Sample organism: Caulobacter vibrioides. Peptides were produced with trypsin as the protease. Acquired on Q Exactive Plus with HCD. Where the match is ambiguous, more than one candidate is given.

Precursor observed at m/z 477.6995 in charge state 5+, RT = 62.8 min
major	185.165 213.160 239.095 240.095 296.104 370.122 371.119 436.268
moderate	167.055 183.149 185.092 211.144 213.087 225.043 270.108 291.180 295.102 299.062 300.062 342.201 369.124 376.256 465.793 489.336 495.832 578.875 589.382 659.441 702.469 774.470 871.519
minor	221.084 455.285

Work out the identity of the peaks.
ion	m/z
y3 +TKK	376.256
y4 +I	489.336
y6 +GL	659.441
y7 +D	774.470
y8 +P	871.519
y8(2+)	436.268
y8(3+)	291.180
b2 +VL	213.160
b3 +E	342.201
b4 +L	455.285
b8(2+)	465.793
b10(2+) +IL	578.875
a2	185.165
internal LP-CO	183.149
internal PD-CO	185.092
internal LP	211.144
internal PD	213.087
internal PDG	270.108

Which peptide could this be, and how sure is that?
VLELIKPHILPIFPDGLITKK, almost certain, 99%